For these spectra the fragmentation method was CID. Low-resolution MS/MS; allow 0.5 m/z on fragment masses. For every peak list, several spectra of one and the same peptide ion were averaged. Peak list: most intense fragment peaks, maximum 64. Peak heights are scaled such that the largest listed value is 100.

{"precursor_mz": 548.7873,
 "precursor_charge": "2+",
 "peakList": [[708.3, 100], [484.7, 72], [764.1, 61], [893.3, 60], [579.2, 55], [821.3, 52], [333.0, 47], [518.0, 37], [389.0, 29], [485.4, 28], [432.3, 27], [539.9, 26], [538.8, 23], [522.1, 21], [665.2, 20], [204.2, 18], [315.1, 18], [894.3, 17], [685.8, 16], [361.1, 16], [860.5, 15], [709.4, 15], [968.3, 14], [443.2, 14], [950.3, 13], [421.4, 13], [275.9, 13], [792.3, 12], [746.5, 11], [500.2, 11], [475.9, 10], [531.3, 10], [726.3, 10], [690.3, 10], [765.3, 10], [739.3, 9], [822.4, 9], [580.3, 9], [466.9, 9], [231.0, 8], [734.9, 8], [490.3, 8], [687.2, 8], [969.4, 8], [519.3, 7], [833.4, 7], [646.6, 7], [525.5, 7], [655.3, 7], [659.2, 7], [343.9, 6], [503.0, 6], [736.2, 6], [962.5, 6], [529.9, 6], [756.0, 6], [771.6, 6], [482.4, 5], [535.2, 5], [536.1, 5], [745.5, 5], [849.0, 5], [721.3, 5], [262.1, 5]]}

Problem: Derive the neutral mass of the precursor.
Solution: 1095.560 Da, calculated as (m/z − 1.00728) × 2.

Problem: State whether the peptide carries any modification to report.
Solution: No reportable modification.

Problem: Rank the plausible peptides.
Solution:
1. GAFLEFVEGK (prob. 0.99)

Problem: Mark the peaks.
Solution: {"204.2": "y2", "333.0": "y3", "432.3": "y4", "579.2": "y5", "708.3": "y6", "821.3": "y7", "968.3": "y8", "484.7": "y8++", "275.9": "b3", "389.0": "b4", "518.0": "b5", "665.2": "b6", "764.1": "b7", "893.3": "b8", "950.3": "b9", "315.1": "y3-H2O", "690.3": "y6-H2O", "500.2": "b5-H2O", "361.1": "a4", "736.2": "a7", "539.9": "prec-H2O++", "580.3": "y5 13C", "709.4": "y6 13C", "822.4": "y7 13C", "894.3": "b8 13C", "969.4": "y8 13C"}

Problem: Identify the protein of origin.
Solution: Phosphoglycerate kinase (pgk, P0A799), residues 364 to 373.

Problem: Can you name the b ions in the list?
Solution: b3, b4, b5, b6, b7, b8 and b9.

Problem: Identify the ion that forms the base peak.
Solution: Ion: y6. m/z: 708.3. Corresponds to the last 6 residues (EFVEGK), charge 1+.